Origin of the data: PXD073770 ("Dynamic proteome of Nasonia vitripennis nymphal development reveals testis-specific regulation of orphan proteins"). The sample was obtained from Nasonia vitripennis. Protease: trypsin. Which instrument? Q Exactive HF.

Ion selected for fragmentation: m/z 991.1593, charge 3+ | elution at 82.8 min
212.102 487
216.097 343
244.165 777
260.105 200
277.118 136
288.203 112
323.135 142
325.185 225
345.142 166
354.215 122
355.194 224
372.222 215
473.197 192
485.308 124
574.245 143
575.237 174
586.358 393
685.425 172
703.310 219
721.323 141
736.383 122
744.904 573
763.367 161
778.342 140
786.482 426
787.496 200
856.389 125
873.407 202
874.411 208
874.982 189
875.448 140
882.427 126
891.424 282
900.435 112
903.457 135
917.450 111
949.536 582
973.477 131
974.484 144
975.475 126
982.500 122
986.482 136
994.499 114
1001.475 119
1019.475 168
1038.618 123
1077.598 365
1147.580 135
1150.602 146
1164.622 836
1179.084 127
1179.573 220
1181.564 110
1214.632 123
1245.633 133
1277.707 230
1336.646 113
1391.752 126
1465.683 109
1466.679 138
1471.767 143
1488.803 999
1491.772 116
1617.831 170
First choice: TNEQTFGIQSTFEPNLSQYTVTLQPK 99%
Modifications: none | Elemental formula: C132H203N33O45 | Monoisotopic mass: 2970.4611 Da | Explained intensity: 70% | Observed mass: 2970.456 Da | Residues the ladder does not order: T1-N2, S10-F12, P25-K26
Identified fragments:
244.165 → y2+
372.222 → y3+
485.308 → y4+
586.358 → y5+
685.425 → y6+
786.482 → y7+
949.536 → y8+
1077.598 → y9+
1164.622 → y10+
1277.707 → y11+
1391.752 → y12+
1488.803 → y13+
744.904 → y13++
1617.831 → y14+
216.097 → b2+
345.142 → b3+
473.197 → b4+
574.245 → b5+
721.323 → b6+
778.342 → b7+
891.424 → b8+
1019.475 → b9+
354.215 → y3-H2O+
355.194 → y3-NH3+
1147.580 → y10-NH3+
1471.767 → y13-NH3+
736.383 → y13-NH3++
703.310 → b6-H2O+
873.407 → b8-H2O+
1001.475 → b9-H2O+
212.102 → int(PN)
277.118 → int(FE)
325.185 → int(PNL)
874.411 → b8-H2O+ 13C